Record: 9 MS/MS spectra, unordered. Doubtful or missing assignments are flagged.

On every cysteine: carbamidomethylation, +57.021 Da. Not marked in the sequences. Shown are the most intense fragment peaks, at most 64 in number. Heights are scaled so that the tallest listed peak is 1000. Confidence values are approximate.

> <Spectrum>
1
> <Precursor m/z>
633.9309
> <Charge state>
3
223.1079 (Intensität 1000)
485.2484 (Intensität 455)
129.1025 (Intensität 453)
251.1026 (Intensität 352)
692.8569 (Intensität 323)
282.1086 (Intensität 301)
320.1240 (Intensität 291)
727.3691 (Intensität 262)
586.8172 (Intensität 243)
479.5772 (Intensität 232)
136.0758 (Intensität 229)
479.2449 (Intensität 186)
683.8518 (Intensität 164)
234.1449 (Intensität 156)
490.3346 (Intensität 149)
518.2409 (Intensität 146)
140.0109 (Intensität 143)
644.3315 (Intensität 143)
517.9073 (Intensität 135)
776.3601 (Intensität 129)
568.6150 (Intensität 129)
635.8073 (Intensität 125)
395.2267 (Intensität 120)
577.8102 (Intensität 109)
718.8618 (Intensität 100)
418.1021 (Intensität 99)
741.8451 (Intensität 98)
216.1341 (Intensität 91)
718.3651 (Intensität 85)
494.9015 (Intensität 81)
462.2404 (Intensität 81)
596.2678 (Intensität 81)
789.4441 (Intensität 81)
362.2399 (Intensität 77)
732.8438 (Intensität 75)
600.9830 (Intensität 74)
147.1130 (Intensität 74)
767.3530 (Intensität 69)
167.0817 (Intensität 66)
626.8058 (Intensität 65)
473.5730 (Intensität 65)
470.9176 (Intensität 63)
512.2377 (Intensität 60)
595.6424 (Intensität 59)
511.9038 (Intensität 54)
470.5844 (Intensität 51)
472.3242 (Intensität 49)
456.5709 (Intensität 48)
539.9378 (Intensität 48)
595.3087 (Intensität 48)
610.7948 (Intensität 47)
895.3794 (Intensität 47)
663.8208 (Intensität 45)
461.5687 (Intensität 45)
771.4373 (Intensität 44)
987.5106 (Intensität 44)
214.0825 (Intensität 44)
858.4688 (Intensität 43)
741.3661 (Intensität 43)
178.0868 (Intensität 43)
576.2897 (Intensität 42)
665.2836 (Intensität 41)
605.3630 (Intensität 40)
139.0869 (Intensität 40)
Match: SYS(+79.97)PDGKES(+79.97)PSDKKSK, probability 98%
Formula: C73H120N20O35P2; Observed mass: 1898.771 Da; Stretches of unproven order: S1-Y2, P4-D5, G6-S9, P10-S11
Annotation: 129.1025 (y1-H2O+); 136.0758 (immonium Y); 147.1130 (y1+); 216.1341 (y2-H2O+); 223.1079 (a2+); 234.1449 (y2+); 251.1026 (b2+); 320.1240 (b3-H3PO4+); 362.2399 (y3+); 395.2267 (y7++); 418.1021 (b3+); 472.3242 (y4-H2O+); 490.3346 (y4+); 494.9015 (y13+++); 586.8172 (y11-H3PO4++); 605.3630 (y5+); 626.8058 (y11-H2O++); 635.8073 (y11++); 644.3315 (y12-H3PO4++); 692.8569 (y13-H3PO4++); 732.8438 (y13-H2O++); 741.8451 (y13++); 771.4373 (y7-H2O+); 776.3601 (y14-H3PO4++); 789.4441 (y7+); 858.4688 (y8-H3PO4+); 987.5106 (y9-H3PO4+)

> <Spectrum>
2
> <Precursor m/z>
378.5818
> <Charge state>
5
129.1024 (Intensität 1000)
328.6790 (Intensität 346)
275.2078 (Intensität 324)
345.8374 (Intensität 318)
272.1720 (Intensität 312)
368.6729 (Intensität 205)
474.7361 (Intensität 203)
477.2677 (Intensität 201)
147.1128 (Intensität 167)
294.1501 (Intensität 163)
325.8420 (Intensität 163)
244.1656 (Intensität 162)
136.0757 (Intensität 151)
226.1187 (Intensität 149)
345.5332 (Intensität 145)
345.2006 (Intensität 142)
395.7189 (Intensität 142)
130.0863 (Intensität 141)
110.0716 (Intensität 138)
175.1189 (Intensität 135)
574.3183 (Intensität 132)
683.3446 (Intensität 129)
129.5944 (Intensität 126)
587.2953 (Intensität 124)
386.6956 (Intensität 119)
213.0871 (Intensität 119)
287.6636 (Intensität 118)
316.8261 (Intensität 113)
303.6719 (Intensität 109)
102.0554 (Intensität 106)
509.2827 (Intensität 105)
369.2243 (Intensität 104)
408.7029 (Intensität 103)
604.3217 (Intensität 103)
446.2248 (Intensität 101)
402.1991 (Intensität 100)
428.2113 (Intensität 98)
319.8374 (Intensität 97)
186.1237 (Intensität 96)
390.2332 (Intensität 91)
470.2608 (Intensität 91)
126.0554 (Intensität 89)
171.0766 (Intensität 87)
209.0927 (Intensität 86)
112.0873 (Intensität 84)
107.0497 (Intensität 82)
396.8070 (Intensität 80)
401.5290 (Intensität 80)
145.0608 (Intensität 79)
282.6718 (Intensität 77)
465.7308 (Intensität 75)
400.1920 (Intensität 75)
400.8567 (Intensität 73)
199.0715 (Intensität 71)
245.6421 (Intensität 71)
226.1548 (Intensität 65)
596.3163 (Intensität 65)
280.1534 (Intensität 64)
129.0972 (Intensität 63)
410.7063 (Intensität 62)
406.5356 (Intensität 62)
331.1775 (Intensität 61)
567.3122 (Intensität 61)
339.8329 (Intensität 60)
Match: no confident match
Observed mass: 1887.873 Da

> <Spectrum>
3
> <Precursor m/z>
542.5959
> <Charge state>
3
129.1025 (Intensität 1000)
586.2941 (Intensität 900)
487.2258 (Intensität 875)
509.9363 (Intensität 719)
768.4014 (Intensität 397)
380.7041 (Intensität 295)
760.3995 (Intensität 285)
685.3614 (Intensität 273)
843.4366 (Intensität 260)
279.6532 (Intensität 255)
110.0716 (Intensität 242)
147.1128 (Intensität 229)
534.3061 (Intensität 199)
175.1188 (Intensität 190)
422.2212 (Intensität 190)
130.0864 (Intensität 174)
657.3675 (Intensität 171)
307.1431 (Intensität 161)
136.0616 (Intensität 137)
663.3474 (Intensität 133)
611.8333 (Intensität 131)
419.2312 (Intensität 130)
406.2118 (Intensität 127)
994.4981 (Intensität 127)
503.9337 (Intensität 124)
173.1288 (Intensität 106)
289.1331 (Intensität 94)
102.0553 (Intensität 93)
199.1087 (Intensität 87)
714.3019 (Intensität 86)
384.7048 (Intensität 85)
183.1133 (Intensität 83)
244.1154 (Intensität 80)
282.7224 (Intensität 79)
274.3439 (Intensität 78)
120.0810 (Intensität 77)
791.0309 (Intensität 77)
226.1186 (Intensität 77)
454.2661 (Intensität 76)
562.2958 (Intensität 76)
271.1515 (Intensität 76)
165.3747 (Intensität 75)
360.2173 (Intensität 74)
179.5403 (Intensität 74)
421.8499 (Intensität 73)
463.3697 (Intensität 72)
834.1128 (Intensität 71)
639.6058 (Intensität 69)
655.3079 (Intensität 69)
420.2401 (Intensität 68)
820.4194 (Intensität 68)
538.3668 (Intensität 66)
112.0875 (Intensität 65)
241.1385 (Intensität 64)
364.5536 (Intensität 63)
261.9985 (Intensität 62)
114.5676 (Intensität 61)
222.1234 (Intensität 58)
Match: SRNEVVT(+79.97)PEKVCK, probability 99%
Formula: C64H113N20O25PS; Observed mass: 1624.766 Da; Stretches of unproven order: S1-E4
Annotation: 102.0553 (immonium E); 112.0875 (immonium R-NH3); 129.1025 (y1-H2O+); 130.0864 (y1-NH3+); 147.1128 (y1+); 244.1154 (b4++); 271.1515 (internal RN); 289.1331 (y2-H2O+); 307.1431 (y2+); 380.7041 (y6++); 384.7048 (b7-H3PO4++); 406.2118 (y3+); 422.2212 (y7-H3PO4++); 454.2661 (internal PEKV); 487.2258 (b4+); 509.9363 (p-H3PO4+++); 534.3061 (y4+); 586.2941 (b5+); 657.3675 (a6+); 663.3474 (y5+); 685.3614 (b6+); 760.3995 (y6+); 768.4014 (b7-H3PO4+); 843.4366 (y7-H3PO4+); 994.4981 (b9-H3PO4+)

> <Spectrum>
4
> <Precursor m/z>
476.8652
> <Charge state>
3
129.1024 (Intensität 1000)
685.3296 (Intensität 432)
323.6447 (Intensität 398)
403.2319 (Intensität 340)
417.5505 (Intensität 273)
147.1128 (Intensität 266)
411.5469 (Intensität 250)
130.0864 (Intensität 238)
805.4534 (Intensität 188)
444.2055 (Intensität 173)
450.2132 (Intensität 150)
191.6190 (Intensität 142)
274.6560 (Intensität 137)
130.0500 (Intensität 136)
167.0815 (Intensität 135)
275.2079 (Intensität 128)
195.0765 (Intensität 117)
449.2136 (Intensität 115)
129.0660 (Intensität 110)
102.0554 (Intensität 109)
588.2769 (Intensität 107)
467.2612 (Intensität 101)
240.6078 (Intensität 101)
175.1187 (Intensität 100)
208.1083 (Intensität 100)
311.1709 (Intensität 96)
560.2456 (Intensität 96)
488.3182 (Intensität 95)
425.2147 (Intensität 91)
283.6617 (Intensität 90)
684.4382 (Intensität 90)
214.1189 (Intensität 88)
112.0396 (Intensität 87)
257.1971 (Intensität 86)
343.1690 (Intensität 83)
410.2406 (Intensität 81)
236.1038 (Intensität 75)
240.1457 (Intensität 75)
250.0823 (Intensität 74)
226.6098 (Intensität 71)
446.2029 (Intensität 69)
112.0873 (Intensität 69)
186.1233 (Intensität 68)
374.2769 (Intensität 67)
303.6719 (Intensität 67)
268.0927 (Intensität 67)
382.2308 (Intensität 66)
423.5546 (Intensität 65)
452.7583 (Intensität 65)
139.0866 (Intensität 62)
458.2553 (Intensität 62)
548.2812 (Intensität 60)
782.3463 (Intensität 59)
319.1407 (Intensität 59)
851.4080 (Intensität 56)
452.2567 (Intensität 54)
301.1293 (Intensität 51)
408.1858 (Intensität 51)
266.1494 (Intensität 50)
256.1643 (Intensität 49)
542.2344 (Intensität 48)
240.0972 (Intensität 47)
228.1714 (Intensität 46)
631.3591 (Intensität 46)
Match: no reliable match
Observed mass: 1427.574 Da

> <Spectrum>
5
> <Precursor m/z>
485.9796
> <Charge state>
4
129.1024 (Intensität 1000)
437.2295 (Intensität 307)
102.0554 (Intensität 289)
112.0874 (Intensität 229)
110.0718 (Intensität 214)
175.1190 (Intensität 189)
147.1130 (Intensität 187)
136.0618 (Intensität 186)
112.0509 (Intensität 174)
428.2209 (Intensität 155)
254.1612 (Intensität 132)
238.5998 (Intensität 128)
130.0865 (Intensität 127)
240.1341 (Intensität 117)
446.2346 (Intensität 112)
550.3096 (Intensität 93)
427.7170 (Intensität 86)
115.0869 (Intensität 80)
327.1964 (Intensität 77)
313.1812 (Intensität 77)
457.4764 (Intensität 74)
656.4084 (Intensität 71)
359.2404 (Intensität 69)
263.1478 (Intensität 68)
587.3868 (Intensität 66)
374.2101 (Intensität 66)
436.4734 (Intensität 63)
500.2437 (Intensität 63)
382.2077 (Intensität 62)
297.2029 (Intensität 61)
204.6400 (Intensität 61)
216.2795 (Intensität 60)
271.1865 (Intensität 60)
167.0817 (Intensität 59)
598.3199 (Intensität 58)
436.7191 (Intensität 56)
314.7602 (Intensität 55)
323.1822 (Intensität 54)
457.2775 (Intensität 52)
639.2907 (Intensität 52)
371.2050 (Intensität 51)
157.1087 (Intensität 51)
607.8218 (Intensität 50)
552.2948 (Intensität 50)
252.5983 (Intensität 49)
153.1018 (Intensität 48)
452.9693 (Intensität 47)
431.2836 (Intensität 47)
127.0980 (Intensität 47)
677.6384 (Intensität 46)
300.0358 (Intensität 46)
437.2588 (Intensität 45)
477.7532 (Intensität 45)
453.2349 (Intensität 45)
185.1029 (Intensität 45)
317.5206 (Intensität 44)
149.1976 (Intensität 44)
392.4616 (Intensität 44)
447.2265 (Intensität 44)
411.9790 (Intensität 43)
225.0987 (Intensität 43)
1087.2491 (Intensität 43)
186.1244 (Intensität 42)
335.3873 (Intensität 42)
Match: none found
Observed mass: 1939.889 Da

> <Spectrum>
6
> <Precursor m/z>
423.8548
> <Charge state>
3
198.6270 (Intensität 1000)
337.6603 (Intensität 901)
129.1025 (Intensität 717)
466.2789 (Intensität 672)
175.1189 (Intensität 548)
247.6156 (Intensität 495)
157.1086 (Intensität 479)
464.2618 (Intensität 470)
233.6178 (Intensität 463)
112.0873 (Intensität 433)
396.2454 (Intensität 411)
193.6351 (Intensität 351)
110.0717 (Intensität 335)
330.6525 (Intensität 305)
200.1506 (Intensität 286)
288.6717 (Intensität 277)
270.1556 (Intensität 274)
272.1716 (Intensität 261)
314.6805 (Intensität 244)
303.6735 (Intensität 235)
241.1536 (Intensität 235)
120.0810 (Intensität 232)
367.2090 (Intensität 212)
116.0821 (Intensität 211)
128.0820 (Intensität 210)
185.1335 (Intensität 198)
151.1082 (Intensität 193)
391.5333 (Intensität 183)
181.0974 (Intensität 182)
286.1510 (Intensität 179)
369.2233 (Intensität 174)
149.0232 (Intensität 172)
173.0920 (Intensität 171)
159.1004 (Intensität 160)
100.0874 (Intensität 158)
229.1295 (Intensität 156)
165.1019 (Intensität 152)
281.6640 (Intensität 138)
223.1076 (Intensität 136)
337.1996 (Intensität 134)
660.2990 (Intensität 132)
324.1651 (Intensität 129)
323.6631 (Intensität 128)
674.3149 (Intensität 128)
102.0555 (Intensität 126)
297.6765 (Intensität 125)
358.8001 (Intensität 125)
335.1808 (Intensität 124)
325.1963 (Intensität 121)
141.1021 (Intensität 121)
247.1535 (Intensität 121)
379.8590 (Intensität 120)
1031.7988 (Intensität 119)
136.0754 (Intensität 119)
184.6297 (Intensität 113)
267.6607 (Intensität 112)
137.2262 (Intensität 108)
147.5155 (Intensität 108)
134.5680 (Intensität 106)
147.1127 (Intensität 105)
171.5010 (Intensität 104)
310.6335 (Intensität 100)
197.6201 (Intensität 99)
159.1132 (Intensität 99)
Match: no confident match
Observed mass: 1268.543 Da

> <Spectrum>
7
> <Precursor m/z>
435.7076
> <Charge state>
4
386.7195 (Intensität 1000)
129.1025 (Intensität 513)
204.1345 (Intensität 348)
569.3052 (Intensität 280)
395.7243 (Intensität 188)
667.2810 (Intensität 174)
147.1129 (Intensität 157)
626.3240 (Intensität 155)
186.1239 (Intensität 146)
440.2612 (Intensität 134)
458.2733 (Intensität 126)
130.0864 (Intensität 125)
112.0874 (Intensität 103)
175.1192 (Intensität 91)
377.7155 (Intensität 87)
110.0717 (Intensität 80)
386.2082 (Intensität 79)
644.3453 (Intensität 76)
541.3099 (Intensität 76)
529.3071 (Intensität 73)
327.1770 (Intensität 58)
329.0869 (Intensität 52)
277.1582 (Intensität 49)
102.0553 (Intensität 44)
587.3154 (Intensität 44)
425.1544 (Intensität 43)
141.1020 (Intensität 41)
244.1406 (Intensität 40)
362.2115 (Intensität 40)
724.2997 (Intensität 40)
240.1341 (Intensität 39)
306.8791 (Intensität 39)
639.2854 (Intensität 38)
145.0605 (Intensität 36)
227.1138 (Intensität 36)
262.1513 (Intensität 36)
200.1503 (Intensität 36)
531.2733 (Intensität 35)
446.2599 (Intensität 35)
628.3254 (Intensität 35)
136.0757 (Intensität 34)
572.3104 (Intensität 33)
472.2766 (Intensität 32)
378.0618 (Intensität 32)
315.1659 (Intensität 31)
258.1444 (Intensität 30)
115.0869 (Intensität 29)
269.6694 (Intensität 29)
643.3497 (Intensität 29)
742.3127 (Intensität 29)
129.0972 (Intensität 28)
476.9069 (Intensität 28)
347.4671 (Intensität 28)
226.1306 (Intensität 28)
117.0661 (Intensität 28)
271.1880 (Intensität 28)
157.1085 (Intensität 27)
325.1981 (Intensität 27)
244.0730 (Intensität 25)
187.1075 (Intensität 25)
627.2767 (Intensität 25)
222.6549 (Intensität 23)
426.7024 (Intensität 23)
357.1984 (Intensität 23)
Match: unknown
Observed mass: 1738.801 Da

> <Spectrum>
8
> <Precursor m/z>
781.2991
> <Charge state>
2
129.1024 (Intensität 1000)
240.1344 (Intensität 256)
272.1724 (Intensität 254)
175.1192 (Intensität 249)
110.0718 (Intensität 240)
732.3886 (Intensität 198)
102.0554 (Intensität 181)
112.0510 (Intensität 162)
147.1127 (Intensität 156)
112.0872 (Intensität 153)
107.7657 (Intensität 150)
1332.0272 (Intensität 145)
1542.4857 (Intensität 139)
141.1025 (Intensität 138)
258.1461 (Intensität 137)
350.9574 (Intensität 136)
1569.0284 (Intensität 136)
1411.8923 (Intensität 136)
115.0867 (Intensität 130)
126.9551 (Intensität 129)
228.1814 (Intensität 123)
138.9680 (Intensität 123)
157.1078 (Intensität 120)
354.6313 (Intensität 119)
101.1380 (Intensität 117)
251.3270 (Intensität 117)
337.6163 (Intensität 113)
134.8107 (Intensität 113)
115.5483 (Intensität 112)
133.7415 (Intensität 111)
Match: no peptide assigned
Observed mass: 1560.584 Da

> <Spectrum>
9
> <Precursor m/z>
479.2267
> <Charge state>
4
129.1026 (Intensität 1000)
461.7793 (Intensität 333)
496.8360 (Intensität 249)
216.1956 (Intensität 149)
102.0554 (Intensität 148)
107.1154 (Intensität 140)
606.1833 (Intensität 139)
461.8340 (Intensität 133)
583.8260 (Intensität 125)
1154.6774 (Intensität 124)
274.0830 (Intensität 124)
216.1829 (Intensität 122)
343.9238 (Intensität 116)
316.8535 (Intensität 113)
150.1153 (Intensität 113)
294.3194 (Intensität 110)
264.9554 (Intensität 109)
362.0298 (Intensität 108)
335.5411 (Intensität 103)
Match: no reliable match
Observed mass: 1912.878 Da

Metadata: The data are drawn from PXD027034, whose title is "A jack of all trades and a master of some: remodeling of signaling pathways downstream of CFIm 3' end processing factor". In terms of species, the sample is from Homo sapiens. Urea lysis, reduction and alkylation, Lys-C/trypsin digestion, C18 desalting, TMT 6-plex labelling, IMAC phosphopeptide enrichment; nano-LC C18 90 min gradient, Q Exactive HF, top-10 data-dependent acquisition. MS/MS acquired on Q Exactive HF.